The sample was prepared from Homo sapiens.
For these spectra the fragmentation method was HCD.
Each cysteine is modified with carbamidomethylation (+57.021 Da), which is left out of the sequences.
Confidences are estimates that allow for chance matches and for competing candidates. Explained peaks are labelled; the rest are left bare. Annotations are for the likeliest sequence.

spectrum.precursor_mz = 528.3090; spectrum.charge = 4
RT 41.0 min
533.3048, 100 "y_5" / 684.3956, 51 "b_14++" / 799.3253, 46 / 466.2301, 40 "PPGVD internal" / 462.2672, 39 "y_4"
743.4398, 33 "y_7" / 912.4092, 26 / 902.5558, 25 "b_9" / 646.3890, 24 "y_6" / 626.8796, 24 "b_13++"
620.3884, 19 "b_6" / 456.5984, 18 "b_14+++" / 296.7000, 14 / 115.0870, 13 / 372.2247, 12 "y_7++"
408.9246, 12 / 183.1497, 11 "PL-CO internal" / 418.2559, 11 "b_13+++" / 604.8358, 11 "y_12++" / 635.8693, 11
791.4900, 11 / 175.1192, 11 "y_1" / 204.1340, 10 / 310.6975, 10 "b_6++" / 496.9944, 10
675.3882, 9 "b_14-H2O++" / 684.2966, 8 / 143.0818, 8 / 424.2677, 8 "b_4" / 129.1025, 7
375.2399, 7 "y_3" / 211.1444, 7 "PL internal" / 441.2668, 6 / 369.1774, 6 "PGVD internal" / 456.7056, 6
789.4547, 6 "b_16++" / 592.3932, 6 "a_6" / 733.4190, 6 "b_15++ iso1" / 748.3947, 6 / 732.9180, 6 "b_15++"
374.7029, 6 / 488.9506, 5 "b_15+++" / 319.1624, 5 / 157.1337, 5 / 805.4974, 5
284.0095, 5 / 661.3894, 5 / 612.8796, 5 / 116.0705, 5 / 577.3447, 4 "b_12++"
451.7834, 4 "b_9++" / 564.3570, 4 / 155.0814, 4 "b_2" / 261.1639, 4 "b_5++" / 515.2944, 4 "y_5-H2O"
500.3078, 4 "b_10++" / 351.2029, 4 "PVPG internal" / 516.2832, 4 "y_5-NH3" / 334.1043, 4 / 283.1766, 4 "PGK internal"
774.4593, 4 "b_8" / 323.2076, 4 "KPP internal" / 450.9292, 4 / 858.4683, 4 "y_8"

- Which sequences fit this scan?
  - PGLRPVPGKPPGVDPLASSLR [firm]

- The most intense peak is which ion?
  m/z 533.3048 is y_5: the last 5 residues (ASSLR), charge 1+.

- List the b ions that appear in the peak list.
  b2, b4, b5, b6, b8, b9, b10, b12, b13, b14, b15 and b16.